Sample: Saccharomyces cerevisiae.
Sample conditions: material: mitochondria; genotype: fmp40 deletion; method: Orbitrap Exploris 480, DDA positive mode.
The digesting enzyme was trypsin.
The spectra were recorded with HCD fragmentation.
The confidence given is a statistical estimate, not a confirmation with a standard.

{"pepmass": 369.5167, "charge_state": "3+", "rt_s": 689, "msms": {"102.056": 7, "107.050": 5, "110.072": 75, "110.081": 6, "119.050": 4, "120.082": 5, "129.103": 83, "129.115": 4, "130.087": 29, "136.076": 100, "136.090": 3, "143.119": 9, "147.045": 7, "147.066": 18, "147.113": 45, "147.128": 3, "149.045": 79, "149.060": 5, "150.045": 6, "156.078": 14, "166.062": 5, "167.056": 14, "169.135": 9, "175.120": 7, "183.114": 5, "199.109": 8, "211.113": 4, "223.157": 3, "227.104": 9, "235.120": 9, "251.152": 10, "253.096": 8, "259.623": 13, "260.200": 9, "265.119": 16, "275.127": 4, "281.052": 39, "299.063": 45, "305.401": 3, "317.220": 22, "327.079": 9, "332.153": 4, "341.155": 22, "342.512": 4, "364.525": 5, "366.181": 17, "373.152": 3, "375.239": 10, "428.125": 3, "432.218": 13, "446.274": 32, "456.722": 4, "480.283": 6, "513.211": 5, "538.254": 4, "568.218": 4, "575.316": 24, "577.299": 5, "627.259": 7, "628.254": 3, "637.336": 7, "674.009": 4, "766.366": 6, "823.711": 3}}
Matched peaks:
* 147.113 = y1 +K
* 260.200 = y2 +L
* 317.220 = y3 +G
* 480.283 = y4 +Y
* 251.152 = b2 +IH
* 366.181 = b3 +D
* 513.211 = b4 +M[+15.9949]
* 627.259 = b5 +N
* 129.103 = y1-H2O
* 130.087 = y1-NH3
* 577.299 = y5-NH3
* 223.157 = a2
* 110.072 = imm H
* 136.076 = imm Y
Interpretation: IHDM[+15.9949]NYGLK (prob. 0.99)
Chemical formula: C48H75N13O15S
Error: +5.1 ppm
Matched intensity: 44%
Backbone bonds with an ion: 7 of 8
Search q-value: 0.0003
From protein: ATP-dependent RNA helicase MSS116, mitochondrial (MSS116, P15424)
Species: Saccharomyces cerevisiae
Residues the ladder does not order: I1-H2